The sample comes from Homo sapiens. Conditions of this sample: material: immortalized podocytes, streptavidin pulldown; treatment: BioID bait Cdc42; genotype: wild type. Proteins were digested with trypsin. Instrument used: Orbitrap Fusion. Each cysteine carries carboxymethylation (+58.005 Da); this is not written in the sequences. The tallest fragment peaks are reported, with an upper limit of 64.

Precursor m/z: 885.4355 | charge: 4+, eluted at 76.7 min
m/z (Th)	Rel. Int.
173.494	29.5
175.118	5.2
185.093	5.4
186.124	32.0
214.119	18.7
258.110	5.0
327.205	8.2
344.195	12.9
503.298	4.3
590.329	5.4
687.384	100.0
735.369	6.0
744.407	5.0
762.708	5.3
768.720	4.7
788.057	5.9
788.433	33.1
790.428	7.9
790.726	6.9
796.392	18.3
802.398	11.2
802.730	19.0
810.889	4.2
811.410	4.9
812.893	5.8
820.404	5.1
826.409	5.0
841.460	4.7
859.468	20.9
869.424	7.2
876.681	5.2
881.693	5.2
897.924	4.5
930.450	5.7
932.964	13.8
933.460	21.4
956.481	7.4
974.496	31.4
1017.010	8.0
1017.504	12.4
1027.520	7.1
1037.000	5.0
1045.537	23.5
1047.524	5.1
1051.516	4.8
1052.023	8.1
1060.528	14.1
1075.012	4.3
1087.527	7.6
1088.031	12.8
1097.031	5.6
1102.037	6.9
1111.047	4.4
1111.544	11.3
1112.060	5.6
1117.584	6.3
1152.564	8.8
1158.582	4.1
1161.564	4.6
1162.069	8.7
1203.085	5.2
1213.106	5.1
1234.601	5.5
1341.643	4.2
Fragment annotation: y1 +R at 175.118 | y5 at 503.298 | y6 +S at 590.329 | y7 +P at 687.384 | y7^2 at 344.195 | y8 +T at 788.433 | y9 +A at 859.468 | y10 +D at 974.496 | y11 +A at 1045.537 | b2 +NV at 214.119 | b3 +L at 327.205 | b10 at 1087.527 | b19^2 at 932.964 | b21^2 +PA at 1017.010 | b22^2 +S at 1060.528 | b23^2 +T at 1111.047 | b24^2 +T at 1161.564 | y9-H2O at 841.460 | y10-H2O at 956.481 | y11-H2O at 1027.520 | b22-H2O^2 at 1051.516 | b23-H2O^2 at 1102.037 | b24-H2O^2 at 1152.564 | b25-H2O^2 at 1203.085 | a2 at 186.124 | internal PS at 185.093 | internal AAD at 258.110 | b19^2+i at 933.460 | b21^2+i at 1017.504 | b22-H2O^2+i at 1052.023 | b23^2+i at 1111.544 | b24^2+i at 1162.069
Proposed peptide: NVLSDSRPAM(ox)APGSSHLGAPASTTTAADATPSGSLAR
P(correct): 90%
Modified residues: oxidation on M10
Calculated mass: 3537.7118 Da
Mass error: +0.3 ppm
Share of listed intensity explained: 66%
Backbone bonds with an ion: 16 of 36
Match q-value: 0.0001
Protein's organism: Homo sapiens
Measured neutral mass: 3537.713 Da